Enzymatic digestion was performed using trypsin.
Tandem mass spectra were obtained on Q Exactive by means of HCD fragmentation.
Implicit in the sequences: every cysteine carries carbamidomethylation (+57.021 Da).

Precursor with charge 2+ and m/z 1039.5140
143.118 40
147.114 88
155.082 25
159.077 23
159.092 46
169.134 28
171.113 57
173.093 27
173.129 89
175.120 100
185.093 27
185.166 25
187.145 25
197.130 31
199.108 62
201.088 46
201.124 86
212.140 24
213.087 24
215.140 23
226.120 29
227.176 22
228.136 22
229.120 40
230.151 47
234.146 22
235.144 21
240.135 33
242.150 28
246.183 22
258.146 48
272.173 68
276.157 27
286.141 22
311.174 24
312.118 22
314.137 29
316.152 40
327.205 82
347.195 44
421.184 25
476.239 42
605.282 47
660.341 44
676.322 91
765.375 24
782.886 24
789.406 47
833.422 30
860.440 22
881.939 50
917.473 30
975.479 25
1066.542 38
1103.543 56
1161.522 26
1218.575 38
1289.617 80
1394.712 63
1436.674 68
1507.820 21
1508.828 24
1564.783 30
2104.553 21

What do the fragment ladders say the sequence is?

The precursor appears at m/z 1039.5140 with charge 2+; its neutral mass is 2077.013 Da.

Here is the y series, read from the C-terminus and starting from water plus a proton (19.018):
y1 147.114: +128.096 = K
y2 276.157: +129.043 = E
y3 347.195: +71.038 = A
y4 476.239: +129.044 = E
y5 605.282: +129.043 = E
y6 676.322: +71.040 = A
y8 917.473: +241.151 = a gap (could be L/I + Q, in either order)
y9 1103.543: +186.070 = W
y10 1218.575: +115.032 = D
y12 1436.674: +218.099 = a gap (could be A + F, in either order)
y13 1564.783: +128.109 = K
Gap between the last y ion and the whole peptide (MH+): 513.24 = an open gap

b series (read from the N-terminus; start 1.007, a proton):
b2 201.124: +200.117 = a gap (could be L/I + S, or T + V, in either order)
b3 316.152: +115.028 = D
b(n) 789.406: +473.254 = an open gap
b(n) 860.440: +71.034 = A
b(n) 975.479: +115.039 = D
b(n) 1289.617: +314.138 = a gap (could be Q + W, in either order)

Between the cleavages of b 316.152 and y 1564.783, by the precursor mass: 198.09 = a gap (could be P + T, in either order)
Between the cleavages of b 789.406 and y 1436.674, by the precursor mass: 147.05 = F
Between the cleavages of b 1289.617 and y 917.473, by the precursor mass: 128.06 = Q
Between the cleavages of b 1289.617 and y 676.322, by the precursor mass: 113.09 = L/I

These singly charged ions give only part of the sequence: {200.117}D{198.09}KFADWQLAEEAEK. L is written for L/I.

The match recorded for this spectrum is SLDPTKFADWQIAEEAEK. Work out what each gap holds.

200.117: SL, 200.116 by calculation
198.09: PT, 198.100 by calculation
Peptide mass: 2077.000 Da (calculated).

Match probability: 0.99
Peak assignments: 676.322 [y6]; 173.129 [a2]; 147.114 [y1]; 201.124 [b2]; 327.205 [int PTK]; 1289.617 [b11]; 1436.674 [y12]; 199.108 [int PT]; 171.113 [int PT-28]; 1103.543 [y9]; 881.939 [y15^2]; 258.146 [y2-18]; 230.151 [int TK]; 789.406 [b7]; 605.282 [y5]; 159.092 [imm W]; 201.088 [int AE]; 347.195 [y3]; 660.341 [int PTKFAD]; 476.239 [y4]; 316.152 [b3]; 229.120 [int LD]; 1218.575 [y10]; 833.422 [y14^2]; 917.473 [y8]; 1564.783 [y13]; 314.137 [int DPT]; 242.150 [int QI]; 173.093 [int AE-28]; 276.157 [y2]; 185.093 [int DP-28]; 975.479 [b9]; 782.886 [y13^2]; 212.140 [int TK-18]; 213.087 [int DP]; 860.440 [b8]